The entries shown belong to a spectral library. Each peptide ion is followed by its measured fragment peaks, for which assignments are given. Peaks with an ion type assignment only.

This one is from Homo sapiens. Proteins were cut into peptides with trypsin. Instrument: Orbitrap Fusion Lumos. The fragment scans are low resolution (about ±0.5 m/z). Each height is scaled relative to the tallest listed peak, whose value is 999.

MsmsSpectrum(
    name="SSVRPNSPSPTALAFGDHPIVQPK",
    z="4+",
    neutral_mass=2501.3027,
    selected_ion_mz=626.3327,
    data=[(157.1,355,"b2-H2O"),(226.1,227,"y2-H2O"),(244.2,999,"y2"),(341.3,232,"y6 2+"),(372.4,235,"y3"),(410.0,218,"y7 2+"),(430.3,249,"b4"),(456.9,278,"b9 2+"),(496.0,368,"y9 2+"),(531.3,439,"y15 3+"),(569.5,785,"y10 2+"),(605.1,573,"y11 2+"),(608.3,297,"b18 3+"),(641.4,355,"b6"),(661.7,503,"y12 2+"),(681.5,765,"y6"),(700.4,271,"a7"),(728.5,672,"b7"),(729.5,241,"b7 isotope"),(738.6,293,"y14-H2O 2+"),(747.7,420,"y14 2+"),(894.5,306,"b9-H2O"),(912.5,893,"b9"),(913.6,524,"b9 isotope"),(990.6,353,"y9"),(1137.7,220,"y10")]
)
Certainty: 99%

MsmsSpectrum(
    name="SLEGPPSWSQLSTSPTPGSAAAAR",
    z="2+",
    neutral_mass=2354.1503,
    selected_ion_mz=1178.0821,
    data=[(175.2,68,"y1"),(317.3,81,"y3"),(388.3,66,"y4"),(683.4,85,"y8-NH3"),(700.5,388,"y8"),(701.4,165,"y8 isotope"),(836.4,78,"b8-H2O"),(854.4,89,"b8"),(898.6,451,"y10"),(899.6,195,"y10 isotope"),(985.4,999,"y20 2+"),(1014.0,143,"y21 2+"),(1086.6,163,"y12"),(1087.6,124,"y12 isotope"),(1173.7,353,"y13"),(1174.8,250,"y13 isotope"),(1182.7,58,"b11"),(1286.8,182,"y14"),(1287.8,114,"y14 isotope"),(1414.9,125,"y15"),(1415.9,86,"y15 isotope"),(1502.0,274,"y16"),(1502.9,231,"y16 isotope"),(1688.1,76,"y17"),(1689.0,73,"y17 isotope"),(1872.1,92,"y19"),(1873.1,95,"y19 isotope")]
)
Certainty: 99%